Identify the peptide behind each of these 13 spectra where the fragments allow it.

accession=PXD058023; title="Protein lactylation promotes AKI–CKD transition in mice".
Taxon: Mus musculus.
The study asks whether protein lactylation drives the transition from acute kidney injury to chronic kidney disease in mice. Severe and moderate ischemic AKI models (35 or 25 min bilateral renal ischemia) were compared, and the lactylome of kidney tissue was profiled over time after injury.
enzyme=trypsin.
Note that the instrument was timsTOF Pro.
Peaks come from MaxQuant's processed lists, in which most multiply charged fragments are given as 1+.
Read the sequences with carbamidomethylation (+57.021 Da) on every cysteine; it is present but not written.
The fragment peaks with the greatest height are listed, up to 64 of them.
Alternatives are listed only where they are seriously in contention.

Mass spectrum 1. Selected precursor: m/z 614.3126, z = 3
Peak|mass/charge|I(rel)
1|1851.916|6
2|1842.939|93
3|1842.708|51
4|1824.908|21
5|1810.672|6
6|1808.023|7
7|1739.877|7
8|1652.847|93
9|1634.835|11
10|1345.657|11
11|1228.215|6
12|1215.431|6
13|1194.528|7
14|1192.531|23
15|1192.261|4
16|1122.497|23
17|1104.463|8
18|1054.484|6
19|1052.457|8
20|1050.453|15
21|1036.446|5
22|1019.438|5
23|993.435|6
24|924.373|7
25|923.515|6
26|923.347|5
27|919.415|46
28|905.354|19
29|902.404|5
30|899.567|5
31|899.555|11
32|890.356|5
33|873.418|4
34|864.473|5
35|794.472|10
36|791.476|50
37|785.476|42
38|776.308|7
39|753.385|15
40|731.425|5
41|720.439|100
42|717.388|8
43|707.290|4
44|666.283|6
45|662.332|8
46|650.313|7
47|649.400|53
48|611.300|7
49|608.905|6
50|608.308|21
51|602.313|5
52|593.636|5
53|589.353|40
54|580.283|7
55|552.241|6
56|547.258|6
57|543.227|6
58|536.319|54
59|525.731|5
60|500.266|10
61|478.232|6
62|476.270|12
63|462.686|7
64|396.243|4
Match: TSFDKPDQMAALFK[hydroxyisobutyryl]R
Probability: 0.90
Other candidates: none found
Modifications: hydroxyisobutyrylation on K14 | Elemental formula: C82H129N21O25S | Error: -1.6 ppm | Explained intensity: 48% | Organism: Mus musculus
Explained peaks: 396.24 is y(6) 2+ | 478.23 is int(SFDK) | 525.73 is b(9) 2+ | 536.32 is y(3) | 552.24 is b(10)-H2O 2+ | 608.31 is parent-H2O 3+ | 649.40 is y(4) | 720.44 is y(5) | 753.39 is y(12) 2+ | 791.48 is y(6) | 919.42 is b(8) | 1050.45 is b(9) | 1104.46 is b(10)-NH3 | 1192.53 is b(11) | 1634.84 is y(13)-H2O | 1652.85 is y(13) | 1739.88 is y(14)

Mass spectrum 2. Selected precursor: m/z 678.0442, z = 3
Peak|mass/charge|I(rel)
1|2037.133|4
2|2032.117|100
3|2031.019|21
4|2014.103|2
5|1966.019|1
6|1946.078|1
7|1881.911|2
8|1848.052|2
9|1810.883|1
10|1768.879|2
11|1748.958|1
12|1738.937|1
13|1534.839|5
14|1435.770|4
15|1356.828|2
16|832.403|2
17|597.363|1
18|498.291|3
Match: SPVK[hydroxyisobutyryl]VTLSEGPHHVALFK
Probability: 0.35
Other candidates: other [0.65]
Explained peaks: 498.29 is b(4) | 597.36 is b(5) | 1435.77 is y(13) | 1534.84 is y(14) | 1738.94 is b(16) | 1748.96 is y(15) | 1848.05 is y(16) | 2032.12 is parent

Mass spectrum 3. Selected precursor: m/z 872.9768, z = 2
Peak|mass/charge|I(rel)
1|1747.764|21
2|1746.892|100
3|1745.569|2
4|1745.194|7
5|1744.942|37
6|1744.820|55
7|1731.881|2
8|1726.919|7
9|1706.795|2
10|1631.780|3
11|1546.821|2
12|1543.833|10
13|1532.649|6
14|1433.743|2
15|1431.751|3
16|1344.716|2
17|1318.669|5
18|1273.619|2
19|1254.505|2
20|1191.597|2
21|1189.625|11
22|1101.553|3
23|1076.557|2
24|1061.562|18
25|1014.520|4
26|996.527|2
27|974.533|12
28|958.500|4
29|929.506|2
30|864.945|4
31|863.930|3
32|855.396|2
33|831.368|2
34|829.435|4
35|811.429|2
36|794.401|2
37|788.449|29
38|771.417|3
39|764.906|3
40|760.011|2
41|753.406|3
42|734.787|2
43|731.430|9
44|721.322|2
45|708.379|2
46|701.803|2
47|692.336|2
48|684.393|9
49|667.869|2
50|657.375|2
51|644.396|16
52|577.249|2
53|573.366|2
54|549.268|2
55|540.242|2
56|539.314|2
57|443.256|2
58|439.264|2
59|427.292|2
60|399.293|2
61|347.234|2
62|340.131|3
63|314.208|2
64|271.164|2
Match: TVIIEQSWGSPK[Lactyl]VTK
Probability: 0.85
Other candidates: other [0.15]
Modifications: lactylation on K12 | Elemental formula: C79H129N19O25 | Error: -0.9 ppm | Explained intensity: 37% | Organism: Mus musculus
Explained peaks: 314.21 is b(3) | 347.23 is y(3) | 427.29 is b(4) | 644.40 is y(5) | 684.39 is b(6) | 731.43 is y(6) | 753.41 is b(7)-H2O | 771.42 is b(7) | 788.45 is y(7) | 974.53 is y(8) | 996.53 is b(9)-H2O | 1014.52 is b(9) | 1061.56 is y(9) | 1101.55 is b(10) | 1189.63 is y(10) | 1318.67 is y(11) | 1431.75 is y(12) | 1744.94 is parent

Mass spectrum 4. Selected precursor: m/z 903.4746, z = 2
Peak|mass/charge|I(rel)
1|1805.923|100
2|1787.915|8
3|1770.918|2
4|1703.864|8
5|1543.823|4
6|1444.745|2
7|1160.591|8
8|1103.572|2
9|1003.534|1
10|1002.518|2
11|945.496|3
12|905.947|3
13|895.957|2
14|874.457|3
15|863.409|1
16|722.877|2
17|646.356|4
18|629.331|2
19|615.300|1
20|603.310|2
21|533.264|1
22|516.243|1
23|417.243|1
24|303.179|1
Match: VYVGNLGTGAGK[hydroxyisobutyryl]GELER
Probability: 0.85
Other candidates: other [0.15]
Modifications: hydroxyisobutyrylation on K12 | Elemental formula: C78H128N22O27 | Error: +1.5 ppm | Explained intensity: 22% | Organism: Mus musculus
Explained peaks: 417.24 is y(3) | 516.24 is b(5)-NH3 | 533.26 is b(5) | 603.31 is y(5) | 629.33 is b(6)-NH3 | 646.36 is b(6) | 722.88 is y(14) 2+ | 874.46 is y(7) | 945.50 is y(8) | 1002.52 is y(9) | 1103.57 is y(10) | 1160.59 is y(11) | 1444.75 is y(14) | 1543.82 is y(15)

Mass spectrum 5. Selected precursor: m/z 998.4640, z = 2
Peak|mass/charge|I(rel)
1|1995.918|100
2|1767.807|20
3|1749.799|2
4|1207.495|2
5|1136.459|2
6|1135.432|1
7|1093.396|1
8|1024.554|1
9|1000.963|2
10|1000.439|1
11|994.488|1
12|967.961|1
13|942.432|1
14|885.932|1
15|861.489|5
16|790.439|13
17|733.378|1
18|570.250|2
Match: IDPEDGDTEYAPK[hydroxyisobutyryl]FQGK
Probability: 0.35
Other candidates: other [0.65]
Explained peaks: 570.25 is b(5) | 790.44 is y(6) | 861.49 is y(7) | 1024.55 is y(8) | 1135.43 is b(10) | 1749.80 is y(15)-H2O | 1767.81 is y(15) | 1995.92 is parent

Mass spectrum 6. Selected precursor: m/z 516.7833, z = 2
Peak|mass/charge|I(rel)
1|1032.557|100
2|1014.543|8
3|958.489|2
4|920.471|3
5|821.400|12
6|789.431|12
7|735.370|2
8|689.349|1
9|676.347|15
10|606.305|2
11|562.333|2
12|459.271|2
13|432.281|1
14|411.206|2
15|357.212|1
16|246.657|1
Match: DKLDEAK[hydroxyisobutyryl]K
Probability: 0.70
Other candidates: DKLDEAKK[hydroxyisobutyryl] [0.15]
These differ only in where the modification sits.
Organism: Mus musculus
Explained peaks (best match): 357.21 is b(3) | 432.28 is y(3) | 459.27 is y(7) 2+ | 676.35 is y(5) | 789.43 is y(6) | 1032.56 is parent

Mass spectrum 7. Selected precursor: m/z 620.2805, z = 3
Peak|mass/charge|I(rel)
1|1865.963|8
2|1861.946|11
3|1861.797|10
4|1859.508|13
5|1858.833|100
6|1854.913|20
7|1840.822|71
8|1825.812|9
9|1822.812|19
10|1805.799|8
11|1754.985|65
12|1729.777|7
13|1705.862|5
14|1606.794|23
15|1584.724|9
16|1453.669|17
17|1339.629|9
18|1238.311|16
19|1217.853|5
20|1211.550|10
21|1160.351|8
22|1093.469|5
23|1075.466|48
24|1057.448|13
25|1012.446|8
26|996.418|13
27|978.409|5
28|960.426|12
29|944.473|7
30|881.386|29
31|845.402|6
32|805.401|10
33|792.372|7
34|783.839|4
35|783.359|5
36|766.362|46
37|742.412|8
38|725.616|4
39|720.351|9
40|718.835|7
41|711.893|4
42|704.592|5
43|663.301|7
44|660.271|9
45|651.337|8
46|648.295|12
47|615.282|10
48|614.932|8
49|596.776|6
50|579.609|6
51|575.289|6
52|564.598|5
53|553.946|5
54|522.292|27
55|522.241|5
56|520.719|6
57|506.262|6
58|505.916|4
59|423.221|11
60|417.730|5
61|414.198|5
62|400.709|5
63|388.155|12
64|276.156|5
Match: EFEKDK[hydroxyisobutyryl]DDDEVFEK
Probability: 0.70
Other candidates: EFEK[hydroxyisobutyryl]DKDDDEVFEK [0.20]
These differ only in where the modification sits.
Organism: Mus musculus
Explained peaks (best match): 276.16 is y(2) | 388.16 is b(3)-H2O | 423.22 is y(3) | 522.29 is y(4) | 596.78 is y(9)-H2O 2+ | 651.34 is y(5) | 660.27 is b(10)-H2O 2+ | 766.36 is y(6) | 845.40 is b(6)-H2O | 881.39 is y(7) | 960.43 is b(7)-H2O | 978.41 is y(8)-H2O | 996.42 is y(8) | 1075.47 is b(8)-H2O | 1093.47 is b(8) | 1453.67 is y(11) | 1729.78 is y(13) | 1858.83 is parent

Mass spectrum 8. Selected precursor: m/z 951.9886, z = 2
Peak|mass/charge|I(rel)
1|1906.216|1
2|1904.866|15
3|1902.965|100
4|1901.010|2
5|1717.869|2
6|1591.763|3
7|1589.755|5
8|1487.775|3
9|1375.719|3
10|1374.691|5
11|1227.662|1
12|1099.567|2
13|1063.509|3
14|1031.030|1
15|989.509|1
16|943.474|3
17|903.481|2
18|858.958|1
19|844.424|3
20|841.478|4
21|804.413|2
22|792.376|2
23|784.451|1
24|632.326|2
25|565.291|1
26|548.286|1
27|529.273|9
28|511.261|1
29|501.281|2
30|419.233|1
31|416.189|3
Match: WTQLPK[hydroxyisobutyryl]CVATDQLEK
Probability: 0.85
Other candidates: other [0.15]
Modifications: hydroxyisobutyrylation on K6 | Elemental formula: C84H135N21O27S | Error: +3.6 ppm | Explained intensity: 74%
Explained peaks: 416.19 is b(3) | 501.28 is a(4) | 511.26 is b(4)-H2O | 529.27 is b(4) | 632.33 is y(5) | 804.41 is y(7) | 858.96 is y(14) 2+ | 903.48 is y(8) | 943.47 is parent-NH3 2+ | 1063.51 is y(9) | 1099.57 is b(8) | 1374.69 is y(11) | 1487.78 is y(12) | 1902.97 is parent

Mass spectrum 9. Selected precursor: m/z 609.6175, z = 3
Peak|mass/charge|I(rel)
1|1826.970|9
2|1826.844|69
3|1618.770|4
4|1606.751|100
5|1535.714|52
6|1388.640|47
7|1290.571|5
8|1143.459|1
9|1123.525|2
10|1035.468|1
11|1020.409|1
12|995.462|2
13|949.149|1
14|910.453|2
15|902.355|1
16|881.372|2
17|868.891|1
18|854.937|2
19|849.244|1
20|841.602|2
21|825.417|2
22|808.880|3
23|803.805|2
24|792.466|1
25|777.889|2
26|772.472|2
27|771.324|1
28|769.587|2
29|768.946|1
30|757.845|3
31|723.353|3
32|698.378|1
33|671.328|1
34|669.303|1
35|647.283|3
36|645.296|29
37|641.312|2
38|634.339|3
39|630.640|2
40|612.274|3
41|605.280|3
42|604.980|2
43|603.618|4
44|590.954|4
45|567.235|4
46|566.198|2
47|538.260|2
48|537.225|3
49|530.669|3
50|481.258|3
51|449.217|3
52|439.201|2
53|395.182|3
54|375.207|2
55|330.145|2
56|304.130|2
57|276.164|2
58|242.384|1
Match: GYAFVMYCHK[hydroxyisobutyryl]HEAK
Probability: 0.60
Other candidates: GYAFVMYCHKHEAK[hydroxyisobutyryl] [0.25]; other [0.15]
These differ only in where the modification sits.
Organism: Mus musculus
Explained peaks (best match): 439.20 is b(4) | 449.22 is int(AFVM) | 538.26 is b(5) | 603.62 is parent-H2O 3+ | 641.31 is a(6) | 645.30 is y(9) 2+ | 669.30 is b(6) | 698.38 is y(5) | 995.46 is y(7) | 1388.64 is y(10) | 1535.71 is y(11) | 1606.75 is y(12)

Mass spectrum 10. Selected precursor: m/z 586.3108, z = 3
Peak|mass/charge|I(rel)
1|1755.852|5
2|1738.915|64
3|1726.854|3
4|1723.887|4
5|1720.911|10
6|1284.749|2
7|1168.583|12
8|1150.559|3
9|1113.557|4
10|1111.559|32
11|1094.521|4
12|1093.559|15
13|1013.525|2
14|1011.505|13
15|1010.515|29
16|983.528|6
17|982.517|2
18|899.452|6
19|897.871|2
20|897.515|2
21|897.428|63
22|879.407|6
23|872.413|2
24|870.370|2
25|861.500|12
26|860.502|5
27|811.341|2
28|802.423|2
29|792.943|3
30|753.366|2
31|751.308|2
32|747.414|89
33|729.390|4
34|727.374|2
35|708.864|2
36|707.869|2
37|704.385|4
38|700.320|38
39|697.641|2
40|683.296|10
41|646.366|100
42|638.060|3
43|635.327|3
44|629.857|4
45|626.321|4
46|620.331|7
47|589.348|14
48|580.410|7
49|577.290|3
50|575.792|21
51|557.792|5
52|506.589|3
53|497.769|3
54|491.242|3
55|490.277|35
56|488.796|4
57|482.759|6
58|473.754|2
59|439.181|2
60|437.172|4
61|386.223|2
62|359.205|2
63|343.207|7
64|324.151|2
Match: HWMLDK[hydroxyisobutyryl]LTGVFAPR
Probability: 0.90
Other candidates: none found
Modifications: hydroxyisobutyrylation on K6 | Elemental formula: C82H125N21O20S | Error: -1.4 ppm | Explained intensity: 61%
Explained peaks: 343.21 is y(3) | 437.17 is b(3)-H2O | 490.28 is y(4) | 575.79 is b(9)-H2O 2+ | 589.35 is y(5) | 646.37 is y(6) | 683.30 is b(5) | 707.87 is b(11) 2+ | 747.41 is y(7) | 860.50 is y(8) | 897.43 is b(6) | 982.52 is a(7) | 1010.52 is b(7) | 1093.56 is b(8)-H2O | 1111.56 is b(8) | 1168.58 is b(9)

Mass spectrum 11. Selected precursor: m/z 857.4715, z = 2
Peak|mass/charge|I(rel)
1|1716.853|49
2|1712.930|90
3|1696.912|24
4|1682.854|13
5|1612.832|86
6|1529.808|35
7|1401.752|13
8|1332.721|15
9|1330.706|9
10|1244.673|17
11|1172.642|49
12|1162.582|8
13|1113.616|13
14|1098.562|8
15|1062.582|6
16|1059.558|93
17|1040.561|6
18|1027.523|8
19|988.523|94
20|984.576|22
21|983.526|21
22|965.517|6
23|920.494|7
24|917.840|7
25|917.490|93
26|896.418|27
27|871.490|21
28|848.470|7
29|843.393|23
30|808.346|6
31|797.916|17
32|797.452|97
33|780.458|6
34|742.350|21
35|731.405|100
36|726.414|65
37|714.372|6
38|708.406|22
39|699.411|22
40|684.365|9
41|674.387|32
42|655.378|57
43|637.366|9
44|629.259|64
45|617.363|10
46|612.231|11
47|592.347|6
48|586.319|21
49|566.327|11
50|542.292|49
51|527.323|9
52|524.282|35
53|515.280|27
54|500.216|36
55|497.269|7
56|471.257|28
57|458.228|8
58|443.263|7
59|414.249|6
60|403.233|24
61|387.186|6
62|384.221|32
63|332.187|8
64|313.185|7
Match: ALQASALAAWGGK[hydroxyisobutyryl]AANK
Probability: 0.90
Other candidates: none found
Modifications: hydroxyisobutyrylation on K13 | Elemental formula: C76H124N22O23 | Error: +4.4 ppm | Explained intensity: 58% | Organism: Mus musculus
Explained peaks: 313.19 is b(3) | 332.19 is y(3) | 384.22 is b(4) | 403.23 is y(4) | 443.26 is a(5) | 471.26 is b(5) | 524.28 is b(6)-H2O | 542.29 is b(6) | 617.36 is y(5) | 637.37 is b(7)-H2O | 655.38 is b(7) | 674.39 is y(6) | 708.41 is b(8)-H2O | 714.37 is y(7)-NH3 | 726.41 is b(8) | 731.41 is y(7) | 797.45 is b(9) | 848.47 is parent-H2O 2+ | 917.49 is y(8) | 965.52 is b(10)-H2O | 983.53 is b(10) | 988.52 is y(9) | 1040.56 is b(11) | 1059.56 is y(10) | 1172.64 is y(11) | 1330.71 is y(13) | 1401.75 is y(14) | 1529.81 is y(15)

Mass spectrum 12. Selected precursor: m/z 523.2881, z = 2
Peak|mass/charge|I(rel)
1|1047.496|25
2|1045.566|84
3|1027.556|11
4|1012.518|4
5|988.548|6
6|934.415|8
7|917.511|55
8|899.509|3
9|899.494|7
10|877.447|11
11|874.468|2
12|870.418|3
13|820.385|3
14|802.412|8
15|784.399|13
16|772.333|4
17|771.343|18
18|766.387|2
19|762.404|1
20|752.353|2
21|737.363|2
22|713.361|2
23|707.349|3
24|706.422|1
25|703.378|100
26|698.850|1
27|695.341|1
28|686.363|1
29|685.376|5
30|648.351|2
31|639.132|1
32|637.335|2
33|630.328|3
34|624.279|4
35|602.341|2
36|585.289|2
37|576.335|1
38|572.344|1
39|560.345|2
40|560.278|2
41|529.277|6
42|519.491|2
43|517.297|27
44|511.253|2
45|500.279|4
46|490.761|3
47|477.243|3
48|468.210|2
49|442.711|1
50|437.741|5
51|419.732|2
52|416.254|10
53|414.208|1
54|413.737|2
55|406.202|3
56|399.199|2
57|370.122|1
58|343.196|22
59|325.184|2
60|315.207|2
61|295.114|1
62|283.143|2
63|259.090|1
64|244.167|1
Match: GAK[hydroxyisobutyryl]WTTAPK
Probability: 0.90
Other candidates: none found
Modifications: hydroxyisobutyrylation on K3 | Elemental formula: C48H76N12O14 | Error: +1.2 ppm | Explained intensity: 69% | Organism: Mus musculus
Explained peaks: 244.17 is y(2) | 315.21 is y(3) | 325.18 is b(3)-H2O | 343.20 is b(3) | 416.25 is y(4) | 500.28 is y(5)-NH3 | 517.30 is y(5) | 529.28 is b(4) | 630.33 is b(5) | 685.38 is y(6)-H2O | 686.36 is y(6)-NH3 | 703.38 is y(6) | 713.36 is b(6)-H2O | 784.40 is b(7)-H2O | 802.41 is b(7) | 899.49 is y(7)-H2O | 917.51 is y(7) | 988.55 is y(8) | 1045.57 is parent

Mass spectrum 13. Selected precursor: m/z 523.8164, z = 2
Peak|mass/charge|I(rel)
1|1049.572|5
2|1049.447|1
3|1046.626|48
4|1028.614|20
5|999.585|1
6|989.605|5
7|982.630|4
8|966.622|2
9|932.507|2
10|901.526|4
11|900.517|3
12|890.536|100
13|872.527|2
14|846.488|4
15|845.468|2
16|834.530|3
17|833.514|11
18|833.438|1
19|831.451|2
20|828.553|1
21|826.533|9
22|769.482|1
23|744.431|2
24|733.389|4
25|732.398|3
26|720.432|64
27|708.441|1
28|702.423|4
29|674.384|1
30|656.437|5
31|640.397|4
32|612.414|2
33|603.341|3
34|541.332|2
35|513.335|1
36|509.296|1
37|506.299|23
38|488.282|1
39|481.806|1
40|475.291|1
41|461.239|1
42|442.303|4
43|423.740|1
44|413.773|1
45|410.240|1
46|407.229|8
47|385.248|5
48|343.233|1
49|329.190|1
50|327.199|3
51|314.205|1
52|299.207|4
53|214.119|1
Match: GVGLK[hydroxyisobutyryl]VM[Oxidation]IK
Probability: 0.90
Other candidates: none found
Modifications: hydroxyisobutyrylation on K5 and oxidation on M7 | Elemental formula: C47H87N11O13S | Error: -2.2 ppm | Explained intensity: 76% | Organism: Mus musculus
Explained peaks: 214.12 is b(3) | 299.21 is a(4) | 314.21 is int(K[hydroxyisobutyryl]V) | 327.20 is b(4) | 343.23 is y(3)-CH4SO | 407.23 is y(3) | 442.30 is y(4)-CH4SO | 461.24 is int(K[hydroxyisobutyryl]VM[Oxidation]) | 506.30 is y(4) | 513.34 is a(5) | 541.33 is b(5) | 640.40 is b(6) | 720.43 is y(5) | 826.53 is y(7)-CH4SO | 833.51 is y(6) | 872.53 is a(8) | 890.54 is y(7) | 900.52 is b(8) | 989.61 is y(8) | 1046.63 is parent